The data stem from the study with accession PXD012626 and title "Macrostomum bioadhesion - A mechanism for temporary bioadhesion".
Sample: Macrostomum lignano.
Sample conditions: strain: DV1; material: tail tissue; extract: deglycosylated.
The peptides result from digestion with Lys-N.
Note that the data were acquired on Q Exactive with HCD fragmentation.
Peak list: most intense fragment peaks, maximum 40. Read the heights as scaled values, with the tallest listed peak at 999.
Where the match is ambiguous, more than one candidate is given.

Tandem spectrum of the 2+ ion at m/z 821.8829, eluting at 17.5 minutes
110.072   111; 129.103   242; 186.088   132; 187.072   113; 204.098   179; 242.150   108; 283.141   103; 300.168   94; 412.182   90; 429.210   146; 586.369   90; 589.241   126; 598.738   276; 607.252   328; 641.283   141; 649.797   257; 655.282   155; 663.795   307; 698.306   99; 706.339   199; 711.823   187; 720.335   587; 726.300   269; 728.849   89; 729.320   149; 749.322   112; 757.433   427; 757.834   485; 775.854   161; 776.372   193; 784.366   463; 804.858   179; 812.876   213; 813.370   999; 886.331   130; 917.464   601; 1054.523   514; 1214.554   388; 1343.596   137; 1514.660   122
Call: KGNEC[Carbamidomethyl]HC[Carbamidomethyl]GNRILQG (prob. 99%)
Modified residues: carbamidomethylation on C5 and carbamidomethylation on C7; Monoisotopic mass: 1641.7464 Da; Precursor mass error: +3.0 ppm; Intensity explained: 87%; Backbone bonds with an ion: 12 of 13; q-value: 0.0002; Measured neutral mass: 1641.751 Da; Residues the ladder does not order: G8-N9
Annotated peaks: immonium H at 110.072, y2-H2O at 186.088, y2-NH3 at 187.072, y2 at 204.098, int. LQ at 242.150, b3-NH3 at 283.141, b3 at 300.168, b4-NH3 at 412.182, b4 at 429.210, y5 at 586.369, b5 at 589.241, b10-NH3^2+ at 598.738, b10^2+ at 607.252, b11-NH3^2+ at 655.282, b11^2+ at 663.795, a6 at 698.306, b12-NH3^2+ at 711.823, b12^2+ at 720.335, b6 at 726.300, y12^2+ at 729.320, y13-NH3^2+ at 749.322, y7 at 757.433, y13^2+ at 757.834, b13-NH3^2+ at 775.854, b13^2+ at 784.366, p-H2O^2+ at 812.876, p-NH3^2+ at 813.370, b7 at 886.331, y8 at 917.464, y9 at 1054.523, y10 at 1214.554, y11 at 1343.596, y13 at 1514.660